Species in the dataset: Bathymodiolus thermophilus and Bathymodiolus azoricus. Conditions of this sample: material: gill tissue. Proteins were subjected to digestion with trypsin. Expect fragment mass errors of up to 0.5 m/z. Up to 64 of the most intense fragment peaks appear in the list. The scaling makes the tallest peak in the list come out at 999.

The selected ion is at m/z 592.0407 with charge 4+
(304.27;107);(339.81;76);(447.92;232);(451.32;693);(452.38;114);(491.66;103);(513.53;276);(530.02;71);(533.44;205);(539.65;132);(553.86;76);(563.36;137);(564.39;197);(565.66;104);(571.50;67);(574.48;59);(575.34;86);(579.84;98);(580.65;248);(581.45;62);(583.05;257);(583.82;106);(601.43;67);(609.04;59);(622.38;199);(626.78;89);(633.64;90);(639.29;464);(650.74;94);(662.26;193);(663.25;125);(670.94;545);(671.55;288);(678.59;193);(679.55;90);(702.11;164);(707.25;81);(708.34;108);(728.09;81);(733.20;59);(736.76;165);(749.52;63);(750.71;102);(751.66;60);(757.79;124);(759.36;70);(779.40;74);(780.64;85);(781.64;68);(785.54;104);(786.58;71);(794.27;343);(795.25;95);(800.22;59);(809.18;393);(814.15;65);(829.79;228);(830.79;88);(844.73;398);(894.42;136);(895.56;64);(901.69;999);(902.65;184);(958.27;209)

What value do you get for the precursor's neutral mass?
Evaluating 4 × (m/z − 1.00728) gives 2364.134 Da.

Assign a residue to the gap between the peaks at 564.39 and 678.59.
The residue mass of asparagine (N) is 114.04, which matches the gap of 114.20.

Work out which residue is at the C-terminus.
Arginine (R)

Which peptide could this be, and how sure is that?
  NFHPIVADMPEHEVANLFER - confident

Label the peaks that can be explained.
y2 304.27; y3 451.32; y4 564.39; y5 678.59; y5^2 339.81; y6 749.52; y10^2 622.38; y11^2 670.94; y12^2 736.76; y13^2 794.27; y14^2 829.79; b6 708.34; b7 779.40; b8 894.42; b9^2 513.53; b13^2 759.36; b14^2 809.18; b15^2 844.73; b16^2 901.69; b17^2 958.27; b17^3 639.29; b8^2 or y11^3 447.92; y3 isotope 452.38; y5 isotope 679.55; b8 isotope 895.56

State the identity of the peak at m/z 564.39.
m/z 564.39 represents y4, namely the last 4 residues (LFER), charge 1+.

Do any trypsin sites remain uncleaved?
No.

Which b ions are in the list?
b6, b7, b8, b9, b13, b14, b15, b16 and b17.